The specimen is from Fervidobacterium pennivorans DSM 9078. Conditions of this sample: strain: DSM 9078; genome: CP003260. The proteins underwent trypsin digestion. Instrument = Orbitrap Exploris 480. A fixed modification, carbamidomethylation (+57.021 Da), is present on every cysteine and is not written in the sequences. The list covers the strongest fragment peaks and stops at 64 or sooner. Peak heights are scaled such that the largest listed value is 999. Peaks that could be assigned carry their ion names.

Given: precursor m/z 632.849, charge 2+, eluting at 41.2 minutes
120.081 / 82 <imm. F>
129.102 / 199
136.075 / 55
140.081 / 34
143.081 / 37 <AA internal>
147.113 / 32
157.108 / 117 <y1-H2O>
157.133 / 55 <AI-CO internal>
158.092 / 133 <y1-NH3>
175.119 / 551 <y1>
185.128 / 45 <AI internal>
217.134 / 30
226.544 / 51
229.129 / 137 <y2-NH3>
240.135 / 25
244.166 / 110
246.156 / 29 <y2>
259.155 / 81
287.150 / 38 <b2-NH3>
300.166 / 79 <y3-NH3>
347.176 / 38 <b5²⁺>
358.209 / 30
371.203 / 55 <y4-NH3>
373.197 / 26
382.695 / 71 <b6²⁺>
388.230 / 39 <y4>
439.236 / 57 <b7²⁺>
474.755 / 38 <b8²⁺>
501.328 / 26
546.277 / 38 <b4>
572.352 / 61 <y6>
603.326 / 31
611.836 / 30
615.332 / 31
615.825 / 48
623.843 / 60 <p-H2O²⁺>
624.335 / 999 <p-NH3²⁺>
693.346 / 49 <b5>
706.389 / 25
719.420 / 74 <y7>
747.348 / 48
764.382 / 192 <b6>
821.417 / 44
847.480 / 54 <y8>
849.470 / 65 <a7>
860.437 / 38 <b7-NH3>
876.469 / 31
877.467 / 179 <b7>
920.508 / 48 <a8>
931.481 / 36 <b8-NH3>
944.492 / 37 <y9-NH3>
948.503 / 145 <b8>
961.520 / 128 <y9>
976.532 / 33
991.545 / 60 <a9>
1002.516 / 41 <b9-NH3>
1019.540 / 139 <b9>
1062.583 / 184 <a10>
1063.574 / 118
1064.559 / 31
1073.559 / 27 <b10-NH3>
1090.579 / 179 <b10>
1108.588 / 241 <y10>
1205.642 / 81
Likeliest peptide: RFNQFAIAAAR
Confidence: 99%
Alternatives: none close
Theoretical neutral mass: 1263.6836 Da | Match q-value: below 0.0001 | Organism: Fervidobacterium pennivorans